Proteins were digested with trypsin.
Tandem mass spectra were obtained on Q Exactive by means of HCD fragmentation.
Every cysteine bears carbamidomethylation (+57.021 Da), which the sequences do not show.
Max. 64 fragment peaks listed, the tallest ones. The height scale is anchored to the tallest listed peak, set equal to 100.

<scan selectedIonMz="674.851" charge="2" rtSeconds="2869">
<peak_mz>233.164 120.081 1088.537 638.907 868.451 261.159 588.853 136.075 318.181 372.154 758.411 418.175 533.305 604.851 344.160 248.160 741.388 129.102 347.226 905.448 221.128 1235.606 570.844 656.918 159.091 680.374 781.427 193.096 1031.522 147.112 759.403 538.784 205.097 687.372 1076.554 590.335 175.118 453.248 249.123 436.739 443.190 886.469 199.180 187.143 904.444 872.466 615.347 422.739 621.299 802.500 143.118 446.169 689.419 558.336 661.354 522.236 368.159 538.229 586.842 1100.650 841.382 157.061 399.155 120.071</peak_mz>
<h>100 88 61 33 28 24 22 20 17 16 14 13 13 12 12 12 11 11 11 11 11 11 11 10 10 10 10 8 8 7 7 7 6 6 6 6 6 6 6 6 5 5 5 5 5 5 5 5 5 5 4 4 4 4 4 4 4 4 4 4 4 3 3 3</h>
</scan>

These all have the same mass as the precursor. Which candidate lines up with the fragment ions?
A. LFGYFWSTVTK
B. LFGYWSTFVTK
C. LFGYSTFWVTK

(C)
b and y ions matched to peaks: 9 for A, 9 for B and 12 for C.

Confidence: near certain, 99%
Peak identities: 147.11 y1 | 248.16 y2 | 347.23 y3 | 533.31 y4 | 680.37 y5 | 781.43 y6 | 868.45 y7 | 1031.52 y8 | 1088.54 y9 | 1235.61 y10 | 261.16 b2 | 318.18 b3 | 129.10 y1-H2O | 233.16 a2 | 205.10 int. FG | 221.13 int. TF-CO | 249.12 int. TF | 368.16 int. FGY | 522.24 int. STFW | 120.08 F immonium | 136.08 Y immonium | 159.09 W immonium